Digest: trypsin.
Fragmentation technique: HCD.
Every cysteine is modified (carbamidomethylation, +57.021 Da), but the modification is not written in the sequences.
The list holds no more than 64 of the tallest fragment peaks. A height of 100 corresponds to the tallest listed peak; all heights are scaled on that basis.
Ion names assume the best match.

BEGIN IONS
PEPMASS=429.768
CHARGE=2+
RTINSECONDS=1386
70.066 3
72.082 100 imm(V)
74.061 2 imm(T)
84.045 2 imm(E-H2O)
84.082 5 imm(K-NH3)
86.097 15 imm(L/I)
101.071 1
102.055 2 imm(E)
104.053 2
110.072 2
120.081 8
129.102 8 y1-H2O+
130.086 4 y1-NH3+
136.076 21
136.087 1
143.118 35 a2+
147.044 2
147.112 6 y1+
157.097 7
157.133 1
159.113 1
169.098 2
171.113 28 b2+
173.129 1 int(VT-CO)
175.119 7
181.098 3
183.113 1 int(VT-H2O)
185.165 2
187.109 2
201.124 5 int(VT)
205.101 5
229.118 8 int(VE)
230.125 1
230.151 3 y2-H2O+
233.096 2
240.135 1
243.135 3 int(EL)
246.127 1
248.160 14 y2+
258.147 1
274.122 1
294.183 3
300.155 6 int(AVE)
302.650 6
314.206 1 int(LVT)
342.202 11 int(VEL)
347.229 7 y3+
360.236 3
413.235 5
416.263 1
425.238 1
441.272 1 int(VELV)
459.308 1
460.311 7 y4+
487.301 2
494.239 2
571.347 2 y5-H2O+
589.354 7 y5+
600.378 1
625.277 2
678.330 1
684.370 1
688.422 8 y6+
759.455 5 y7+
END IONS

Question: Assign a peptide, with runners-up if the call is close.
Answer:
* VAVELVTK - 0.99

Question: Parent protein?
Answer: NADP dependent malic enzyme (EmuJ_000695200, A0A068Y3R1), residues 522 to 529.

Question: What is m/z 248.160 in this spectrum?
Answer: The peak at m/z 248.160 comes from y2+, that is, the last 2 residues (TK), charge 1+.

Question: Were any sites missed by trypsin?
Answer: Zero missed sites.